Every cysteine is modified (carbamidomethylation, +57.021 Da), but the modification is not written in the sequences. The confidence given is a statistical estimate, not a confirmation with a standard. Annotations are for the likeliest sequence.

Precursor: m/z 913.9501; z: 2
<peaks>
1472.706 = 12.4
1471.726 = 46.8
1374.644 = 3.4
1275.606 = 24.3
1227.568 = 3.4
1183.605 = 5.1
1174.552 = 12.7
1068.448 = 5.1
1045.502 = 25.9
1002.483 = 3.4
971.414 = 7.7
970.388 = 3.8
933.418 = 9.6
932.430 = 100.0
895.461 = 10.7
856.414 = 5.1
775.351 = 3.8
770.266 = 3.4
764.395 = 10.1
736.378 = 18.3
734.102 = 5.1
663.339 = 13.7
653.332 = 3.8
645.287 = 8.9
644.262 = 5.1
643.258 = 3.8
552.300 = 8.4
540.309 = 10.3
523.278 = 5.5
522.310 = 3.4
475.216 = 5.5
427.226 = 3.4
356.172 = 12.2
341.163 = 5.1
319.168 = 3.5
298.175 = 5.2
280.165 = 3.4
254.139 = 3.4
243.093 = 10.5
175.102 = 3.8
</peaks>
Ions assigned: b2 at 243.093, int(PVT-H2O) at 280.165, int(PVT) at 298.175, y3 at 319.168, b5 at 552.300, y14(2+) at 736.378, b7-H2O at 764.395, b8 at 895.461, y9 at 932.430, y10 at 1045.502, y11 at 1174.552, y12 at 1275.606, y13 at 1374.644, y14 at 1471.726
Match: (ac)-AELPVTELPGDALCSGR
Probability: 0.99
Theoretical neutral mass: 1825.8880 Da; Mass error: -1.3 ppm; Share of listed intensity explained: 65%; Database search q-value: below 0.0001; Species: Mus musculus; Residues the ladder does not order: A1-E2, P9-C14, S15-R17

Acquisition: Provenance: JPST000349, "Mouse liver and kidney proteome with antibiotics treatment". This sample is of Mus musculus origin. Proteolytic enzyme: trypsin. The instrument in this experiment was TripleTOF 5600.